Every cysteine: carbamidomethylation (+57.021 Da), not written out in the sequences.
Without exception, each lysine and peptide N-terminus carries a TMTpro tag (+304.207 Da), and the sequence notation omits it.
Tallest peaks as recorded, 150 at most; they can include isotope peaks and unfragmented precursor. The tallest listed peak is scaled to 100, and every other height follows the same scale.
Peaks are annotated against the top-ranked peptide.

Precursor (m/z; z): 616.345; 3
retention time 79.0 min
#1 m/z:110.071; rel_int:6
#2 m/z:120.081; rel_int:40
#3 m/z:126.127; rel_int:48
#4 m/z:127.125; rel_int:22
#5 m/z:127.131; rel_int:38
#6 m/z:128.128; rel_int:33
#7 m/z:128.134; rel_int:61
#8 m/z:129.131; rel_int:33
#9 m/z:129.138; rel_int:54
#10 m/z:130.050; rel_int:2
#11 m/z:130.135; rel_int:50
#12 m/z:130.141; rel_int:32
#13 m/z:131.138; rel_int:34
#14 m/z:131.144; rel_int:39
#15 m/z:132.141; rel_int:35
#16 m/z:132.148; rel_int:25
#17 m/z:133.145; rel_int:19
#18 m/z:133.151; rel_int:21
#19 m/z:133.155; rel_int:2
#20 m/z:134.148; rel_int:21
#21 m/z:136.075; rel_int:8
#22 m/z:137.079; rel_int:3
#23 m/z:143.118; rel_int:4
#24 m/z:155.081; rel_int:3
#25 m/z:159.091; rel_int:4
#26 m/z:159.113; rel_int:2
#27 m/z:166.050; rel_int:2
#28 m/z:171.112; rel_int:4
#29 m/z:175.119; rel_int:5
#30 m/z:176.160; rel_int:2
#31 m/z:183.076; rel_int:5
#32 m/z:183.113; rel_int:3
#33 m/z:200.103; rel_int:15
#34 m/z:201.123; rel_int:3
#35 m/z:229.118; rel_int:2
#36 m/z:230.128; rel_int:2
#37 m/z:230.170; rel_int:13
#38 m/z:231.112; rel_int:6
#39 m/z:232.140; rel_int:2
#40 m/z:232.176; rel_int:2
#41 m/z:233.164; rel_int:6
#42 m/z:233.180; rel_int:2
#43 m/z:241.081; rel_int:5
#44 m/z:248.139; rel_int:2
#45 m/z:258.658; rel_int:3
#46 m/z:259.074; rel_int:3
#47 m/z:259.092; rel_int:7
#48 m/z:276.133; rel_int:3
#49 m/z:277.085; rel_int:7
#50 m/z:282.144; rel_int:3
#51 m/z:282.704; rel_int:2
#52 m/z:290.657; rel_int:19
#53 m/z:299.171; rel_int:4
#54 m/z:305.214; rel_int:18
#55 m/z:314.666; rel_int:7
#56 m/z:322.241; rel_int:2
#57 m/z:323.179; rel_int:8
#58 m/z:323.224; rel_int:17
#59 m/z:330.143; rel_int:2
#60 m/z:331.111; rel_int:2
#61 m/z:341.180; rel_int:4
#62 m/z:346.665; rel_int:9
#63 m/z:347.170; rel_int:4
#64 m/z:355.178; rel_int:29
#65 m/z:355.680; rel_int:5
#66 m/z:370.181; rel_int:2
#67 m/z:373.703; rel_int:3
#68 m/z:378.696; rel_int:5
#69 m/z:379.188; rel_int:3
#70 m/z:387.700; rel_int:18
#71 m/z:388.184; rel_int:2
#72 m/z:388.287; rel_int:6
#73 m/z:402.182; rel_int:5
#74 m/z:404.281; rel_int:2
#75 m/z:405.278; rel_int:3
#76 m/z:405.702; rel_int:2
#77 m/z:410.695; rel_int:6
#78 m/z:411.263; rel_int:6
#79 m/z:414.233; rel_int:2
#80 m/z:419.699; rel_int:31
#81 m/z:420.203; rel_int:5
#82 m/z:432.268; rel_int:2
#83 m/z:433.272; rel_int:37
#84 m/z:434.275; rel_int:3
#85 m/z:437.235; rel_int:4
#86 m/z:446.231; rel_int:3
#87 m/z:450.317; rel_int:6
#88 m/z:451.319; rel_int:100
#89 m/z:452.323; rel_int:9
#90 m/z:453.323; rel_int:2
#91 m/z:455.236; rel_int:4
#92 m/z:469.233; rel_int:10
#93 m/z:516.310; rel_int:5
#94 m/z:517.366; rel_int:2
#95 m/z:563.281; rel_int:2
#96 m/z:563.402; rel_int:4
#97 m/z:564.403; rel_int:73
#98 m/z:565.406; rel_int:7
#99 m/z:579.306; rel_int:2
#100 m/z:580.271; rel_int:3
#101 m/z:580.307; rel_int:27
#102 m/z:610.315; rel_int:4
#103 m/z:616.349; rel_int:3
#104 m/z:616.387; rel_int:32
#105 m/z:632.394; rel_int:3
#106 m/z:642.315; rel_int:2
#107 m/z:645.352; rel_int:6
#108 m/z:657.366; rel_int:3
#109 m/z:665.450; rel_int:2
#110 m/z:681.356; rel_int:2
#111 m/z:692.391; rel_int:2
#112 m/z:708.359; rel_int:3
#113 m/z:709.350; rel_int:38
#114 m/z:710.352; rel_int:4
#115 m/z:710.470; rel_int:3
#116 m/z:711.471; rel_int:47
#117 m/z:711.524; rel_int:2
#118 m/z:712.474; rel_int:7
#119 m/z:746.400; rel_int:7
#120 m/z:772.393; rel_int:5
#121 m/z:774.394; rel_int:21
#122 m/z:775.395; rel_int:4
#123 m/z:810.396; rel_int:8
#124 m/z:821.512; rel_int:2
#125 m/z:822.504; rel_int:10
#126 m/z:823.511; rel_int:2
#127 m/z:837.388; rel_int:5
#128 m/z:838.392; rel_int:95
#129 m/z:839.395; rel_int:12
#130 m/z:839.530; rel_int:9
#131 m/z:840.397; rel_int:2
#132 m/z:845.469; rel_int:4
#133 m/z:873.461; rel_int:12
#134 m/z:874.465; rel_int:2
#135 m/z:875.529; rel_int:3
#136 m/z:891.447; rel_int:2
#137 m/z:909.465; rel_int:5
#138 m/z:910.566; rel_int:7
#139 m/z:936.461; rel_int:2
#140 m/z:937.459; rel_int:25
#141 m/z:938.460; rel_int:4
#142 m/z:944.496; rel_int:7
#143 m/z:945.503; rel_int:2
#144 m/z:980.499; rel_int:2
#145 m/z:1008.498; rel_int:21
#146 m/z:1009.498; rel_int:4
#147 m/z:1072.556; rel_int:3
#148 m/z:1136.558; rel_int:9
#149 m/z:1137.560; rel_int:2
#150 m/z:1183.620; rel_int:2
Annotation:
451.319 → y1 +K
564.403 → y2 +L
282.704 → y2^2
711.471 → y3 +F
839.530 → y4 +Q
910.566 → y5 +A
433.272 → b1 +Q
580.307 → b2 +M[+15.9949]
709.350 → b3 +E
838.392 → b4 +Q[+0.9840]
937.459 → b5 +V
1008.498 → b6 +A
1136.558 → b7 +Q
822.504 → y4-17
516.310 → b2-64
563.281 → b2-17
645.352 → b3-64
774.394 → b4-64
873.461 → b5-64
944.496 → b6-64
1072.556 → b7-64
405.278 → a1
681.356 → a3
810.396 → a4
909.465 → a5
980.499 → a6
616.349 → precursor^3
143.118 → int. VA-28
171.112 → int. VA
200.103 → int. AQ
201.123 → int. Q[+0.9840]V-28
229.118 → int. Q[+0.9840]V
241.081 → int. EQ[+0.9840]-18
248.139 → int. QF-28
259.074 → int. M[+15.9949]E-18
259.092 → int. EQ[+0.9840]
276.133 → int. QF
277.085 → int. M[+15.9949]E
299.171 → int. VAQ
347.170 → int. AQF
120.081 → F immonium
305.214 → tag ion
126.127 → reporter
127.125 → reporter
127.131 → reporter
128.128 → reporter
128.134 → reporter
129.131 → reporter
129.138 → reporter
130.135 → reporter
130.141 → reporter
131.138 → reporter
131.144 → reporter
132.141 → reporter
132.148 → reporter
133.145 → reporter
133.151 → reporter
133.155 → reporter
134.148 → reporter
434.275 → b1 isotope
452.323 → y1 isotope
453.323 → y1 2nd isotope
565.406 → y2 isotope
710.352 → b3 isotope
712.474 → y3 isotope
775.395 → b4-64 isotope
823.511 → y4-17 isotope
839.395 → b4 isotope
840.397 → b4 2nd isotope
874.465 → b5-64 isotope
938.460 → b5 isotope
945.503 → b6-64 isotope
1009.498 → b6 isotope
1137.560 → b7 isotope
Peptide call: QM[+15.9949]EQ[+0.9840]VAQFLK - very strong, 99%
Bonds covered: 9 of 9 | From protein: Transgelin (TAGLN, Q01995) | Position in protein: 90-99 | Taxon: Homo sapiens | Precursor neutral mass: 1846.013 Da

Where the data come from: The biological material was derived from Homo sapiens. enzyme=trypsin. Recorded with HCD fragmentation (instrument: Orbitrap Exploris 480).